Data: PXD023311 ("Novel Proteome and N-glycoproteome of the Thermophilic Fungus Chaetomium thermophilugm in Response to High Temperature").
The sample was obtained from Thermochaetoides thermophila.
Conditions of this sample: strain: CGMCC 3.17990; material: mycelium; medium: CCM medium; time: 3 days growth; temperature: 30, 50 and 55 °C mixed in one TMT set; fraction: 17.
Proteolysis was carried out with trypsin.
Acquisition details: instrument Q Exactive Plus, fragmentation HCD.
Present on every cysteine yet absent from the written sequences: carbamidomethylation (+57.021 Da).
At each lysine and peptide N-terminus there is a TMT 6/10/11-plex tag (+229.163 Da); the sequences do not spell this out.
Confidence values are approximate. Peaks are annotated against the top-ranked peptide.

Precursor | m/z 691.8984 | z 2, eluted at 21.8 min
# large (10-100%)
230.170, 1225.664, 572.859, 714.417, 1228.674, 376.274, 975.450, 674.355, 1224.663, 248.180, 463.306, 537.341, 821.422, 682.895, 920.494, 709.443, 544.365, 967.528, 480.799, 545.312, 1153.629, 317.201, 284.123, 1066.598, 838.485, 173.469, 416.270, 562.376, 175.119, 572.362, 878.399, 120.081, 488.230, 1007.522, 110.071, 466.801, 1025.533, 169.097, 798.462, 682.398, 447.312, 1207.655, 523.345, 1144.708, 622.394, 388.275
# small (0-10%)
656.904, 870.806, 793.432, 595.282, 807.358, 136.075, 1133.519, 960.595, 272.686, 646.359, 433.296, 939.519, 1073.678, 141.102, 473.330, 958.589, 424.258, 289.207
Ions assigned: tag ion 230.170, y1 376.274, b4 674.355, y2 463.306, b5 821.422, prec-H2O++ 682.895, b6 920.494, y4 709.443, y3-H2O 544.365, y6 967.528, b3 545.312, b1 317.201, y7 1066.598, y5 838.485, b2 416.270, y3 562.376, Imm-F 120.081, b7 1007.522, a2 388.275, a5 793.432, a4 646.359, a1 289.207
ID: SVEEFVSK (99%)
Molecular formula: C57[13C]8H105N11[15N]2O19
Monoisotopic mass: 1381.7859 Da
Backbone bonds with an ion: 7 of 7
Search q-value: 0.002
Source protein: 6-phosphogluconate dehydrogenase, decarboxylating (CTHT_0060270, G0SEZ8)
Residues: 95-102
Precursor neutral mass: 1381.782 Da